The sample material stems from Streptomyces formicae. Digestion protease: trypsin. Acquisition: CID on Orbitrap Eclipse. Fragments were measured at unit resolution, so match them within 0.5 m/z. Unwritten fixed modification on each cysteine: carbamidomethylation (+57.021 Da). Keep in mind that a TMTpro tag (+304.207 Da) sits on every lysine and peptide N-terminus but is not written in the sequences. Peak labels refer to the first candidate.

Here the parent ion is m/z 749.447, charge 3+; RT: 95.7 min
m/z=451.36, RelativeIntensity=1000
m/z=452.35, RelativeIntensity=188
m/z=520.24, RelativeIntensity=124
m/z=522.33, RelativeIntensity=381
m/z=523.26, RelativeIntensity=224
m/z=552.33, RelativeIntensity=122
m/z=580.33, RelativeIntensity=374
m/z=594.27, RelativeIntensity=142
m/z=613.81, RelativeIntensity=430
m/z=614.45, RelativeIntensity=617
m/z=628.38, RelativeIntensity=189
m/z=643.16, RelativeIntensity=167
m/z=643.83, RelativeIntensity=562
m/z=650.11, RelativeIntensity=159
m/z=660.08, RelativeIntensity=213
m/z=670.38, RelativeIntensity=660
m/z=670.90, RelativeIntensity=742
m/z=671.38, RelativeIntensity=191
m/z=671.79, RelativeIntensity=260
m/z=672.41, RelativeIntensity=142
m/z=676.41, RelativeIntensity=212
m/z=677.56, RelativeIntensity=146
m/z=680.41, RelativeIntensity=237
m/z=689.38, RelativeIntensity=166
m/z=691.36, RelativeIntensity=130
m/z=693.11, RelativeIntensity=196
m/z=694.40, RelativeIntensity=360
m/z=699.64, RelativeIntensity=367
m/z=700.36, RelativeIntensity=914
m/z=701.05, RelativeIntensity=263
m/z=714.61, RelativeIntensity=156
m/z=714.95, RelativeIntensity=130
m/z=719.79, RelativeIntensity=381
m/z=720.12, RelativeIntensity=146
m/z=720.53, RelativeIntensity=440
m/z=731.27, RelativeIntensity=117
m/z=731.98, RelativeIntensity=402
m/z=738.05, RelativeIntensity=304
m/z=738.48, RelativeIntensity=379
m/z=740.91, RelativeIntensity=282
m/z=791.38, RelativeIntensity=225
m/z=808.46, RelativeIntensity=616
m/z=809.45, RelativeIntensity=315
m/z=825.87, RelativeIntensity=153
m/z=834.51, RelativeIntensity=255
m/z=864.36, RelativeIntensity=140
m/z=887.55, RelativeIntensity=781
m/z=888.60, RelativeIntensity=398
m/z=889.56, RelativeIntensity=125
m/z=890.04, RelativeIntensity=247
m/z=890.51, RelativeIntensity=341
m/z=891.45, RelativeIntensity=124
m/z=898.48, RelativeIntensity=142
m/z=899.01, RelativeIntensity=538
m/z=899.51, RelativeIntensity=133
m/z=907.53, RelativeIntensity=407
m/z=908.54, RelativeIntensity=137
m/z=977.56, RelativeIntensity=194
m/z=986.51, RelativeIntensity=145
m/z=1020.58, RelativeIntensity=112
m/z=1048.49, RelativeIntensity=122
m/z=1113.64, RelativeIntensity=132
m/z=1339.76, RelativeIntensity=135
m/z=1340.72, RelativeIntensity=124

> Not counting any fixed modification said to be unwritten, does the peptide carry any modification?
None to report.

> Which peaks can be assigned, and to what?
451.36 = y1 +K, 580.33 = y2 +E, 694.40 = y3 +N, 808.46 = y4 +N, 907.53 = y5 +V, 1020.58 = y6 +I, 680.41 = y9(2+) +PEI, 887.55 = b6, 1113.64 = b8 +PE, 613.81 = b9(2+) +I, 1339.76 = b10 +I, 670.90 = b10(2+), 719.79 = b11(2+) +V, 899.01 = b14(2+) +NNE, 676.41 = y3-H2O, 791.38 = y4-NH3, 628.38 = b3-H2O, 452.35 = y1 13C, 809.45 = y4 13C, 888.60 = b6 13C, 908.54 = y5 13C, 1340.72 = b10 13C

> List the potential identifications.
LLDLGAPEIIVNNEK
Probability: 0.99

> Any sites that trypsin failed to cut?
No missed cleavages.